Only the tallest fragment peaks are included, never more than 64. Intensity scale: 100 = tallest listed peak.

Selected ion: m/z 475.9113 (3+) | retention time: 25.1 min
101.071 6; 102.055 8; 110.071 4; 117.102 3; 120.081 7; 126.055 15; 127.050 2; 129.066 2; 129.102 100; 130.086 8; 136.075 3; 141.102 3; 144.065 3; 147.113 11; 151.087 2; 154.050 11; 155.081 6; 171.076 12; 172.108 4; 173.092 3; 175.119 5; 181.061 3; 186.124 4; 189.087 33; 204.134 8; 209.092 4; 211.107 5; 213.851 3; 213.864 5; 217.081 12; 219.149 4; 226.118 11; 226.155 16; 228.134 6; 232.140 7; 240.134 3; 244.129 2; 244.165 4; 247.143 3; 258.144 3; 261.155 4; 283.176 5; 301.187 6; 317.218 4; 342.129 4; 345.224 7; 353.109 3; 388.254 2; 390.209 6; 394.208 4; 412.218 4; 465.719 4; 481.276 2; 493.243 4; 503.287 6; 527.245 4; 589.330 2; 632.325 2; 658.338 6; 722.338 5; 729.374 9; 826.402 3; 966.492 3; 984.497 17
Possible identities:
1. SEPKPGTPEDLQK	very high
Monoisotopic mass: 1424.7147 Da; Explained intensity: 50%; Cleavages seen: 7 of 12; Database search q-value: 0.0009; From protein: Protein CMSS1 (Cmss1, Q9CZT6); Protein positions: 82-94; Precursor neutral mass: 1424.712 Da; Order not fixed by the main ion series: S1-E2, P3-K4, P5-T7, L11-Q12
Matched peaks: 147.11 = y1 | 388.25 = y3 | 503.29 = y4 | 632.33 = y5 | 729.37 = y6 | 984.50 = y9 | 217.08 = b2 | 129.10 = y1-H2O | 130.09 = y1-NH3 | 258.14 = y2-NH3 | 966.49 = y9-H2O | 189.09 = a2 | 283.18 = internal-KPG | 342.13 = internal-PED | 481.28 = internal-PKPGT | 101.07 = Imm-Q | 102.06 = Imm-E

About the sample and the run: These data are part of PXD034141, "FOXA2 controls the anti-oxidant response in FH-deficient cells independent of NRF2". The analysed material came from Mus musculus. Sample conditions: strain: Fh1-/- clone 1 cell line; material: cells; genotype: Fh1 knockout; time: 48 hours culture; extract: RIME immunoprecipitation, on-bead tryptic digest. Cleaved with trypsin. Instrument used: Q Exactive HF. Fragmentation used: HCD.